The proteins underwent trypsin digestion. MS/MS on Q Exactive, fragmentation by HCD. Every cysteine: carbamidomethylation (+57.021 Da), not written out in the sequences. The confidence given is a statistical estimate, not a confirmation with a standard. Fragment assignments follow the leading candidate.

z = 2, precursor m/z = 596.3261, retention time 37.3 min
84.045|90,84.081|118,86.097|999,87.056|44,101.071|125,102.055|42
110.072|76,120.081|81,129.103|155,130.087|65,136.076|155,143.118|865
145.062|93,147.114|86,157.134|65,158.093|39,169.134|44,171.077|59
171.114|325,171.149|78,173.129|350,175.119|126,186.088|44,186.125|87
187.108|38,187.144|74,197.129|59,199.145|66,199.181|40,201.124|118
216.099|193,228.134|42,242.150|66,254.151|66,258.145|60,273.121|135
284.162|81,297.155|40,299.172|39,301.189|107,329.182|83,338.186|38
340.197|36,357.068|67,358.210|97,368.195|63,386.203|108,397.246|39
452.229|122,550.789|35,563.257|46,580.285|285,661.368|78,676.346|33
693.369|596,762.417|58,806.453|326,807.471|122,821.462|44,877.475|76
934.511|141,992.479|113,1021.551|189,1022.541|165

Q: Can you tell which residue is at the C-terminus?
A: Residue: arginine (R).

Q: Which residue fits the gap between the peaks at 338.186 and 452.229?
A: The difference is 114.043, which corresponds to asparagine (N), residue mass 114.043.

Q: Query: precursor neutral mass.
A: Mass (neutral) 1190.638 Da, computed as (m/z − 1.00728) × 2.

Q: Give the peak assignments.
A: y(1) = 175.119, y(2) = 338.186, y(3) = 452.229, y(4) = 580.285, y(5) = 693.369, y(6) = 806.453, y(8) = 934.511, y(9) = 1021.551, b(2) = 171.114, b(3) = 258.145, b(5) = 386.203, y(1)-NH3 = 158.093, y(4)-NH3 = 563.257, y(5)-NH3 = 676.346, b(4)-H2O = 297.155, b(5)-H2O = 368.195, a(2) = 143.118, a(5) = 358.210, internal SG = 145.062, internal IS-CO = 173.129, internal IS = 201.124, internal SGA = 216.099, internal LQ = 242.150, internal ISGA = 329.182, Imm-Q-NH3 = 84.045, Imm-L/I = 86.097, Imm-N = 87.056, Imm-Q = 101.071, Imm-Y = 136.076

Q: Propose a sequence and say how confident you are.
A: GISGAILQNYR
Match confidence: 0.99

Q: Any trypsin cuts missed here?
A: None.

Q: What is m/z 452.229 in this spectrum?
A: m/z 452.229 represents y(3), namely the last 3 residues (NYR), charge 1+.